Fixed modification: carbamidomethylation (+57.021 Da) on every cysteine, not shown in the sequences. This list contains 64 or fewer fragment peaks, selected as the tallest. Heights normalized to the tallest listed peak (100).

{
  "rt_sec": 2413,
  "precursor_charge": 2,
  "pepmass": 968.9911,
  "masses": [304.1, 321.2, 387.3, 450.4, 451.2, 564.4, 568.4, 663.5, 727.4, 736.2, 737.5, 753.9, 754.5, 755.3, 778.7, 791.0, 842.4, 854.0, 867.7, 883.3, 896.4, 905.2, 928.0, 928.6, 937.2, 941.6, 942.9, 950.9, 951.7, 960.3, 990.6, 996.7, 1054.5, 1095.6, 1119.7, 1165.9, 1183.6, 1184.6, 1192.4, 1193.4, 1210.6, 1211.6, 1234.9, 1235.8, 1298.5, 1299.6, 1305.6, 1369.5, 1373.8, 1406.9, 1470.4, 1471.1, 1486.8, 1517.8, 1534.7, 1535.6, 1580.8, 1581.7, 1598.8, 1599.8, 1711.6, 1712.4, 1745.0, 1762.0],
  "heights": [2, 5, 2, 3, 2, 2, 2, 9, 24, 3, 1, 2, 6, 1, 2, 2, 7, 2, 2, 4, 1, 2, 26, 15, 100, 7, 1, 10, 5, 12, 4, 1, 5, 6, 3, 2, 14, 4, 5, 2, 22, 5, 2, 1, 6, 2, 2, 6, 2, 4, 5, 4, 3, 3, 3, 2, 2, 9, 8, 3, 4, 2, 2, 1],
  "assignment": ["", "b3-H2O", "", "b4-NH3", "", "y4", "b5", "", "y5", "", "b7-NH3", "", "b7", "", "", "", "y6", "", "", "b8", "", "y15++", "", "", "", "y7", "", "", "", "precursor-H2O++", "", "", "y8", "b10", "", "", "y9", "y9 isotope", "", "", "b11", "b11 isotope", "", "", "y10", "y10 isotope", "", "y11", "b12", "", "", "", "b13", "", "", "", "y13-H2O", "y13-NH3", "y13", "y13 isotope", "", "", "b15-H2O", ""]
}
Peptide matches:
- KPIQTADEIVDYLM[Oxidation]ER [high, 99%]
Modifications: oxidation on M14
Formula: C84H137N21O29S
Theoretical neutral mass: 1935.9612 Da
Protein match: phosphoenolpyruvate--glycerone phosphotransferase (dhaK_1, A0A1F2PKU9)
Position in protein: 226-241
Taxon: Acetobacterium wieringae
Measured neutral mass: 1935.968 Da

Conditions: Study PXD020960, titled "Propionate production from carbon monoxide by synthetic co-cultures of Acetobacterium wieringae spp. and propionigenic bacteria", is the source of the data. Organisms in this study: Acetobacterium wieringae and Anaerotignum neopropionicum DSM 3847. Conditions of this sample: strain: Acetobacterium wieringae strain JM + Anaerotignum neopropionicum DSM 3847; material: cell pellet; treatment: carbon monoxide with 20 mM acetate; medium: basal medium with 1 mM formate, 0.1 g/L yeast extract, 20 mM acetate, CO/N2/CO2 (50:30:20) headspace; time: day 15; extract: SDS lysate, in-gel trypsin digest; fraction: gel slice 1. The digesting enzyme was trypsin. Precursors were fragmented using CID; instrument: LTQ Orbitrap. The fragment scans are low resolution (about ±0.5 m/z).